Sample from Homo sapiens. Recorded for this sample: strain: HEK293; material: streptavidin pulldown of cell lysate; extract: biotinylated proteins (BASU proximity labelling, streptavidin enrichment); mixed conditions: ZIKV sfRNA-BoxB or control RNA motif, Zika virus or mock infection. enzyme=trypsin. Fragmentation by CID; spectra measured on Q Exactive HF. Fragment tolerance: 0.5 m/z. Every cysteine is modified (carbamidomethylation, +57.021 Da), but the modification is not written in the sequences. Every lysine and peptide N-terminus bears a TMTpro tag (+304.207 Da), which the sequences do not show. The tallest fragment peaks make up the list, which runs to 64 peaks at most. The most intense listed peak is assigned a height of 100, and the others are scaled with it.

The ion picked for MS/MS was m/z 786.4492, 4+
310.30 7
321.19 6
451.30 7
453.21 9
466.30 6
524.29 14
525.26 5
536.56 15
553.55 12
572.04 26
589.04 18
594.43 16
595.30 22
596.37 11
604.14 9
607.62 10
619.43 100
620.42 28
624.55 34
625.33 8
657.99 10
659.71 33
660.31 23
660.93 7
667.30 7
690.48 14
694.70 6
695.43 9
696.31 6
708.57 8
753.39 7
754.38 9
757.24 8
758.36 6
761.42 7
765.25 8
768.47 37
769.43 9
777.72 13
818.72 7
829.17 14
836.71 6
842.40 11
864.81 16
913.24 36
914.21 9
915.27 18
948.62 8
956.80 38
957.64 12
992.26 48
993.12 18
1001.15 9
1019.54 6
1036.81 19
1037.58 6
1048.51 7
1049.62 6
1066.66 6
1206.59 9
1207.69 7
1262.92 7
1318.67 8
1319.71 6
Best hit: LADPSAFVAAAPVAAATTAAPAAAAAPAK
Assignment confidence: confident, 99%
Modified residues: only the fixed ones
Theoretical neutral mass: 3141.7683 Da
Matched intensity: 57%
Backbone bonds with an ion: 13 of 28
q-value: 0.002
From protein: Large ribosomal subunit protein uL10 (RPLP0, P05388)
Protein's organism: Homo sapiens
Measured neutral mass: 3141.768 Da
Termini: one end was not made by the enzyme
Residues whose order the peaks leave open: L1-V8, P12-A15, A16-T17, P21-A24, P27-A28
Fragment ions: 451.30 (y1), 619.43 (y3), 310.30 (y3^2+), 690.48 (y4), 761.42 (y5), 536.56 (y9^2+), 572.04 (y10^2+), 607.62 (y11^2+), 657.99 (y12^2+), 913.24 (y18^2+), 948.62 (y19^2+), 1019.54 (y21^2+), 553.55 (b8^2+), 589.04 (b9^2+), 624.55 (b10^2+), 1318.67 (b11), 829.17 (b15^2+), 915.27 (b17^2+), 1001.15 (b19^2+), 1036.81 (b20^2+), 1262.92 (b26^2+), 956.80 (b18-H2O^2+), 992.26 (b19-H2O^2+), 708.57 (y13^2+ or b12^2+), 864.81 (y17^2+ or b16^2+), 620.42 (y3 M+1), 1319.71 (b11 M+1)